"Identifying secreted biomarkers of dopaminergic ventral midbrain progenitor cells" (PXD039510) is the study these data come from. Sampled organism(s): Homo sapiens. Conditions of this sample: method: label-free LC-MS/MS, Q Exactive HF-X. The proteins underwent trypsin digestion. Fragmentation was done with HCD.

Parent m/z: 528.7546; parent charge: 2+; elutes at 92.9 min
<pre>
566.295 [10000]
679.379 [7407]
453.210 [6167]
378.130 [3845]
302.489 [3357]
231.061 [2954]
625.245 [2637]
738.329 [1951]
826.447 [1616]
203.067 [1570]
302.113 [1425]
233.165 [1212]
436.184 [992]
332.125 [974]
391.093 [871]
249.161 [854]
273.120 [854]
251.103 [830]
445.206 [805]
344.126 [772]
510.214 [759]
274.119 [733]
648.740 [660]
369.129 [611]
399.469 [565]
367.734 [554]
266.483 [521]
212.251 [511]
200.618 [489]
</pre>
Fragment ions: y3+ 453.210, y4+ 566.295, y5+ 679.379, y6+ 826.447, b2+ 231.061, b3+ 378.130, y2-NH3+ 273.120, y3-NH3+ 436.184, a2+ 203.067
Peptide call: DDFLIYDR
Match confidence: 0.99
Lower-ranked matches: none in contention
Modifications: none; Elemental formula: C48H69N11O16; Monoisotopic mass: 1055.4924 Da; Precursor error: +2.1 ppm; Intensity explained: 63%; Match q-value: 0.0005; From protein: Selenoprotein P (SELENOP, P49908); Position in protein: 132-139; Observed mass: 1055.495 Da; Stretches of unproven order: Y6-R8